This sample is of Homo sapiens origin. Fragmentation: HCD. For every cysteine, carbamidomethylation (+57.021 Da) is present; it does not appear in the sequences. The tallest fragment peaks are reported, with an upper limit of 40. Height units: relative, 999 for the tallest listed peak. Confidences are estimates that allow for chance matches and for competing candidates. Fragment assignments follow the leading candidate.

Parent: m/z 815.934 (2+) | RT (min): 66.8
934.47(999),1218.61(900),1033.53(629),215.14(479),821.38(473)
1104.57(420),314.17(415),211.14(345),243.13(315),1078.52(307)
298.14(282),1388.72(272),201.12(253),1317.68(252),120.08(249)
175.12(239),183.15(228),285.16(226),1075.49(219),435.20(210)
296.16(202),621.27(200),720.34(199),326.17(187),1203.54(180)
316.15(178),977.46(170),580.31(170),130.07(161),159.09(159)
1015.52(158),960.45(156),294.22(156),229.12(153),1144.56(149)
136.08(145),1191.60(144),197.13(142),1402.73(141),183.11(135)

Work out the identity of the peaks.
y1: 175.12
internal TV-H2O: 183.11
internal TV: 201.12
a2: 215.14
b2: 243.13
internal AVN: 285.16
b3-H2O: 296.16
b3: 314.17
y3: 435.20
b6-H2O: 580.31
y5: 621.27
y6: 720.34
y7: 821.38
y8: 934.47
y9-H2O: 1015.52
y9: 1033.53
y10: 1104.57
y11: 1218.61
y12: 1317.68
y13: 1388.72

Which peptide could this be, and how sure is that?
EIAVNAVLTVADMER (prob. 90%)

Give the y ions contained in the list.
y1, y3, y5, y6, y7, y8, y9, y10, y11, y12 and y13.

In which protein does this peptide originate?
T-complex protein 1 subunit epsilon (CCT5, P48643), residues 187 to 201.

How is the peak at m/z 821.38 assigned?
At m/z 821.38 the ion is y7, which denotes the last 7 residues (TVADMER), charge 1+.